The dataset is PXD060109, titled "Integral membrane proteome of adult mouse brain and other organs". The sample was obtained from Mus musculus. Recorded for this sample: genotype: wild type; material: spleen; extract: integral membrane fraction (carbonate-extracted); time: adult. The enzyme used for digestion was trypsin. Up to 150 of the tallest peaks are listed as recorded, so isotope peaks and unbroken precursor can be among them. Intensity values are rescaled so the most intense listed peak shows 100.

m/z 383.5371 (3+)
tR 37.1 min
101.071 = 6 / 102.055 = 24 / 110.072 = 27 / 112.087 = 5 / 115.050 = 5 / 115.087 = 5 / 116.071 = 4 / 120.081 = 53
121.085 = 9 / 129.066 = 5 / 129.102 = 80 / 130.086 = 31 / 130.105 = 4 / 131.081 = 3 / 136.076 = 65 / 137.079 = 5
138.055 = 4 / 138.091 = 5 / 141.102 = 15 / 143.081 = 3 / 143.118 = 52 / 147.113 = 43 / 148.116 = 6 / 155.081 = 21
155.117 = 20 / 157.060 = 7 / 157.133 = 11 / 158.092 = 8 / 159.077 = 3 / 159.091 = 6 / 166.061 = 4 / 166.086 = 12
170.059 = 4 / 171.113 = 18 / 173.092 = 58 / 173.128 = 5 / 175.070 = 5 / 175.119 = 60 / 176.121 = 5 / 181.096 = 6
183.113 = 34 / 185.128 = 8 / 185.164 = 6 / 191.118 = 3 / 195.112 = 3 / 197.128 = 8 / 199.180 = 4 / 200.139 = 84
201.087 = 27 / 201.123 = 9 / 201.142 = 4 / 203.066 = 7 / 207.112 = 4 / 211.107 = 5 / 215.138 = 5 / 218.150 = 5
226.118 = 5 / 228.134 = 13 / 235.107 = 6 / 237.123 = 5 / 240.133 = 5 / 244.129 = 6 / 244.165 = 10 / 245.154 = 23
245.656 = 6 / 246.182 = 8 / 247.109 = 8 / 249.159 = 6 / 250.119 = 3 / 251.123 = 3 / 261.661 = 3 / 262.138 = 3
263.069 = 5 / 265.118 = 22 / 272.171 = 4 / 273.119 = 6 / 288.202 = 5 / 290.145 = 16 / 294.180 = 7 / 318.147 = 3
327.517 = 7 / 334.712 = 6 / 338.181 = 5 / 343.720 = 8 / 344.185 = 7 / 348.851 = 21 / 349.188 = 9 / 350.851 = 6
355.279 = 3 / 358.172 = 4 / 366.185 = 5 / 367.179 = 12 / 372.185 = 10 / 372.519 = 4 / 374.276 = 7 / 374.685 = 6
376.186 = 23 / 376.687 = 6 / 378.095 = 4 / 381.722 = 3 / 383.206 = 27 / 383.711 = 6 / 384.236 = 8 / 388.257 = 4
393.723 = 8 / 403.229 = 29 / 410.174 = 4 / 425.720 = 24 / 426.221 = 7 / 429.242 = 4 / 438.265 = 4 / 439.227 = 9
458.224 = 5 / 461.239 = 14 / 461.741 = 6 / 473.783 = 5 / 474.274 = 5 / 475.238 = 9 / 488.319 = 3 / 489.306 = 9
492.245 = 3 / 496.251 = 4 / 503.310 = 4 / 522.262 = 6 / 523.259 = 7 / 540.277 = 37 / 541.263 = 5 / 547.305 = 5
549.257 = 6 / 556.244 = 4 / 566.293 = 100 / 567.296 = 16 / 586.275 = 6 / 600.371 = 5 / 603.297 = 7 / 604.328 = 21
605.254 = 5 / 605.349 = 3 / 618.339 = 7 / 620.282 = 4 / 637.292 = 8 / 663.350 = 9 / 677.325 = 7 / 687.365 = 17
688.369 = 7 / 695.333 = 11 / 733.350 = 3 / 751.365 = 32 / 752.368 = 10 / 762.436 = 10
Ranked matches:
1. NLAVM[Oxidation]DDKVK - 0.99
Molecular formula: C48H85N13O17S; Calculated mass: 1147.5907 Da; Mass error: -1.1 ppm; Matched intensity: 29%; Backbone bonds with an ion: 8 of 9; From protein: Spectrin alpha chain, erythrocytic 1 (Spta1, P08032); Position in protein: 310-319; Taxon: Mus musculus; Precursor neutral mass: 1147.589 Da
Identified fragments:
ion	m/z
y(1) +K	147.113
y(2) +V	246.182
y(3) +K	374.276
y(4) +D	489.306
y(4)^2	245.154
y(5) +D	604.328
y(6) +M[Oxidation]	751.365
y(6)^2	376.186
y(7)^2 +V	425.720
y(8)^2 +A	461.239
b(2) +NL	228.134
y(1)-H2O	129.102
y(1)-NH3	130.086
y(6)-CH4SO	687.365
y(6)-H2O	733.350
y(6)-CH4SO^2	344.185
y(6)-H2O^2	367.179
y(7)-CH4SO^2	393.723
y(8)-CH4SO^2	429.242
b(2)-NH3	211.107
a(2)	200.139
AVM[Oxidation] internal	318.147
M[Oxidation]DD internal	378.095
DDKV internal	458.224
y(1)-H2O+i	130.105
y(1)+i	148.116
a(2)+i	201.142
y(4)^2+i	245.656
y(6)^2+i	376.687
y(7)^2+i	426.221
y(8)^2+i	461.741
y(6)-CH4SO+i	688.369
y(6)+i	752.368